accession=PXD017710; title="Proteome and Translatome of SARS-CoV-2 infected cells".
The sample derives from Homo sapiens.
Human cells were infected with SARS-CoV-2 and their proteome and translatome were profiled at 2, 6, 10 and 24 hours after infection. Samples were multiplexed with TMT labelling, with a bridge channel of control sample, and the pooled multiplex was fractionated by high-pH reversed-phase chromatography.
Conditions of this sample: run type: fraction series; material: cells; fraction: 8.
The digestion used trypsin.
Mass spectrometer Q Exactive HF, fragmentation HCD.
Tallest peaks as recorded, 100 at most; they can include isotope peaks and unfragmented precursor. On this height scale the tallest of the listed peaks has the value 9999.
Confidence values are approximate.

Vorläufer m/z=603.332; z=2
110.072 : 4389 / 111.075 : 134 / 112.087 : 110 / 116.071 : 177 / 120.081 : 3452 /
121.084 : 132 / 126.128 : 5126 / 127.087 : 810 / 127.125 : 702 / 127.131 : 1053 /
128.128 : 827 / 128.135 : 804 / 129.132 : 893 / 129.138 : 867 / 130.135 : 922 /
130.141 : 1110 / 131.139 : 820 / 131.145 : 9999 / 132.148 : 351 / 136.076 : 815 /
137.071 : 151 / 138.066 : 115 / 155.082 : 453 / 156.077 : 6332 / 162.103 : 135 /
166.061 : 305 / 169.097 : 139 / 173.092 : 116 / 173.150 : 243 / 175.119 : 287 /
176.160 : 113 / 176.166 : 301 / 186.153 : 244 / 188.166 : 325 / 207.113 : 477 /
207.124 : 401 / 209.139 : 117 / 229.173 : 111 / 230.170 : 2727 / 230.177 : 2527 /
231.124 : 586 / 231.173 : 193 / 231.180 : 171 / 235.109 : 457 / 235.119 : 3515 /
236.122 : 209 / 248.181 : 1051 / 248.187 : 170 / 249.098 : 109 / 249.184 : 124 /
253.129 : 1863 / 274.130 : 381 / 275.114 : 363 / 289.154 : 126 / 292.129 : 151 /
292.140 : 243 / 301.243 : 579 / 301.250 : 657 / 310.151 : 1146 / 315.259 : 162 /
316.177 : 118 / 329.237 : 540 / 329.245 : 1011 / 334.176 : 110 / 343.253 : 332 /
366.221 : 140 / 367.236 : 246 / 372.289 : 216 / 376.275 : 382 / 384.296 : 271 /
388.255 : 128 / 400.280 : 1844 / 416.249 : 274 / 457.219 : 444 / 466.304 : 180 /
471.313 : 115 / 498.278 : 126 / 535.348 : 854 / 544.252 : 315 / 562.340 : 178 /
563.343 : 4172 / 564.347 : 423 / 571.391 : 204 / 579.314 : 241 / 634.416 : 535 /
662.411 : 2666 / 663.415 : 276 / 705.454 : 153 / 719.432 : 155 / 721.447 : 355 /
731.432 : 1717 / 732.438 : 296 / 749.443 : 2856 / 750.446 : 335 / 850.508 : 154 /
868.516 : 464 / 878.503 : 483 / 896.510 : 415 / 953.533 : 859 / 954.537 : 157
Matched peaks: {"156.08": "y1 +H", "253.13": "y2 +P", "310.15": "y3 +G", "457.22": "y4 +F", "544.25": "y5 +S", "329.24": "b1 +[TMT6plex]-V", "400.28": "b2 +A", "563.34": "b3 +Y", "662.41": "b4 +V", "749.44": "b5 +S", "896.51": "b6 +F", "953.53": "b7 +G", "138.07": "y1-H2O", "235.12": "y2-H2O", "292.14": "y3-H2O", "731.43": "b5-H2O", "878.50": "b6-H2O", "301.24": "a1", "535.35": "a3", "634.42": "a4", "721.45": "a5", "868.52": "a6", "127.09": "GP-CO internal", "155.08": "GP internal", "207.11": "AY-CO internal", "235.11": "AY internal", "292.13": "SFG internal", "334.18": "AYV internal", "110.07": "immonium H", "120.08": "immonium F", "136.08": "immonium Y", "230.17": "whole tag", "126.13": "tag reporter", "127.13": "tag reporter", "127.13": "tag reporter", "128.13": "tag reporter", "128.14": "tag reporter", "129.13": "tag reporter", "129.14": "tag reporter", "130.14": "tag reporter", "130.14": "tag reporter", "131.14": "tag reporter", "131.15": "tag reporter", "111.08": "immonium H+i", "121.08": "immonium F+i", "132.15": "tag reporter+i", "231.17": "whole tag+i", "236.12": "y2-H2O+i", "564.35": "b3+i", "663.42": "b4+i", "732.44": "b5-H2O+i", "750.45": "b5+i", "954.54": "b7+i"}
First choice: [TMT6plex]-VAYVSFGPH, probability 99%
Formula: C55[13C]4H85N12[15N]O14
Matched intensity: 83%
Bond coverage: 8 of 8
Protein's organism: Homo sapiens